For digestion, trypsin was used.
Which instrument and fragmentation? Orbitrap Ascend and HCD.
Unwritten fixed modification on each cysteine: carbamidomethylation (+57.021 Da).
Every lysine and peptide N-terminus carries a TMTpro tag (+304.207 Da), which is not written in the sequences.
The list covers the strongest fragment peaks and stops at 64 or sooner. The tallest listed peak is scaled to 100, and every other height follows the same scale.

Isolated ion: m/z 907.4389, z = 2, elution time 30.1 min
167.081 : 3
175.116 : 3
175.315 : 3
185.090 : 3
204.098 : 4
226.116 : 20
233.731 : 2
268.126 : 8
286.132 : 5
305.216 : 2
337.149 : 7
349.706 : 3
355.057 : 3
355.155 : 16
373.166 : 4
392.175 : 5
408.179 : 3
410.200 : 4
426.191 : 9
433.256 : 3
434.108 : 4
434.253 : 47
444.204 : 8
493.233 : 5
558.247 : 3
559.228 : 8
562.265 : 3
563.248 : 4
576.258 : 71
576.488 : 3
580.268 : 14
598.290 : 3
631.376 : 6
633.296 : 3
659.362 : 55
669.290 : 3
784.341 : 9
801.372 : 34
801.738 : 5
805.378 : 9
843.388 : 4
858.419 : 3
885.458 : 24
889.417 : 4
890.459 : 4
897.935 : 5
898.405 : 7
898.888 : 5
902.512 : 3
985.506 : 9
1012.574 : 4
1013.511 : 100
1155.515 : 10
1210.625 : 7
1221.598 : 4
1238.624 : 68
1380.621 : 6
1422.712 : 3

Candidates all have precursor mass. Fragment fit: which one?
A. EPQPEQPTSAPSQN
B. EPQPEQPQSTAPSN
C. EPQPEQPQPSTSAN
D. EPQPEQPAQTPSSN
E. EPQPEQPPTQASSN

C.

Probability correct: 0.99
What each peak is: internal-PS-H2O = 167.08, internal-PS = 185.09, y2 = 204.10, internal-PQ = 226.12, internal-PSTS = 373.17, y4 = 392.18, internal-PQPS = 410.20, b1 = 434.25, internal-PSTSA = 444.20, y6-H2O = 558.25, y6-NH3 = 559.23, y6 = 576.26, internal-PQPEQ = 580.27, a3 = 631.38, b3 = 659.36, y8-NH3 = 784.34, y8 = 801.37, b5 = 885.46, b6 = 1013.51, y11 = 1155.52, a8 = 1210.63, b8-NH3 = 1221.60, b8 = 1238.62, y13 = 1380.62, b10 = 1422.71